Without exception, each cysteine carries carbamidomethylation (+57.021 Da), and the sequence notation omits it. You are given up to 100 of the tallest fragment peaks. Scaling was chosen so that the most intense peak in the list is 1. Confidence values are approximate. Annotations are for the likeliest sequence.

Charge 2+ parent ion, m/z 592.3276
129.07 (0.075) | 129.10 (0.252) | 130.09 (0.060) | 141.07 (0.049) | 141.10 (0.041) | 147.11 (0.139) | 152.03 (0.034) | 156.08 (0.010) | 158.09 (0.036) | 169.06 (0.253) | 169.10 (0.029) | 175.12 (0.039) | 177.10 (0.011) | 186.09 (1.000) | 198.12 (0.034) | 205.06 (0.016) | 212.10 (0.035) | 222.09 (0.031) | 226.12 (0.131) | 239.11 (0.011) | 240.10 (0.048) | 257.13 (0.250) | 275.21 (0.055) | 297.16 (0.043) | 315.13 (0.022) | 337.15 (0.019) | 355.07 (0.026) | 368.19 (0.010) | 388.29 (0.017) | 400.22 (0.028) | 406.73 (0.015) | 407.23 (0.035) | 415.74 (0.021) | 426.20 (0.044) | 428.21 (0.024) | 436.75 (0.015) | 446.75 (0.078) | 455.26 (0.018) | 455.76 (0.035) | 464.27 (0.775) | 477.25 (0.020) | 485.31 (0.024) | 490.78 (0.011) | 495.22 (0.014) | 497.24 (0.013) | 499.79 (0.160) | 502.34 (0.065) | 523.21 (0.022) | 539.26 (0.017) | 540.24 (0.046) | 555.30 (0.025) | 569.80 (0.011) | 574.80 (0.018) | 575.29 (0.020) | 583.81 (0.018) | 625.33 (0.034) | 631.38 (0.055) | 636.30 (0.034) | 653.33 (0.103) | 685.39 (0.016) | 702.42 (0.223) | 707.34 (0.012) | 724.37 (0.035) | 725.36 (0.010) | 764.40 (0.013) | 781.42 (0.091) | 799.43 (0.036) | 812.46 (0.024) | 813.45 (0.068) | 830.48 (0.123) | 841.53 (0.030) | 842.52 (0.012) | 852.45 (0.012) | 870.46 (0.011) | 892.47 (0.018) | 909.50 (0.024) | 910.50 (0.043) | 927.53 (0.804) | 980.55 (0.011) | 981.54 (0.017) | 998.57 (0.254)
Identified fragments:
y(1)	147.11
y(2)	275.21
y(3)	388.29
y(4)	502.34
y(5)	631.38
y(6)	702.42
y(7)	830.48
y(7)++	415.74
y(8)	927.53
y(8)++	464.27
y(9)	998.57
y(9)++	499.79
b(2)	186.09
b(3)	257.13
y(1)-H2O	129.10
y(1)-NH3	130.09
y(4)-NH3	485.31
y(6)-NH3	685.39
y(7)-H2O	812.46
y(7)-NH3	813.45
y(7)-H2O++	406.73
y(7)-NH3++	407.23
y(8)-NH3	910.50
y(8)-H2O++	455.26
y(8)-NH3++	455.76
y(9)-H2O	980.55
y(9)-NH3	981.54
y(9)-H2O++	490.78
y(10)-NH3++	555.30
b(2)-NH3	169.06
b(3)-H2O	239.11
b(3)-NH3	240.10
b(4)-NH3	337.15
a(2)	158.09
precursor-NH3++	583.81
AP-CO internal	141.10
AP internal	169.10
PQ-CO internal	198.12
PQ internal	226.12
QAP internal	297.16
AEN internal	315.13
APQA internal	368.19
PQAE internal	426.20
AENL internal	428.21
PQAEN internal	540.24
PQAENL internal	653.33
Top candidate: GQAPQAENLKK (99%)
Modifications: none
Chemical formula: C50H86N16O17
Precursor mass error: +4.2 ppm
Cleavages seen: 9 of 10
Measured neutral mass: 1182.641 Da
Order not fixed by the main ion series: G1-Q2

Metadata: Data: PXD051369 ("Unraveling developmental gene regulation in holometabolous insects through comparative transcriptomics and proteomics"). The sample originates from Bombyx mori. Conditions of this sample: material: whole animal; time: pupa, day 3 post-pupation; stage: pupa. The protease here was trypsin. The instrument was Orbitrap Exploris 480, and the fragmentation method was HCD.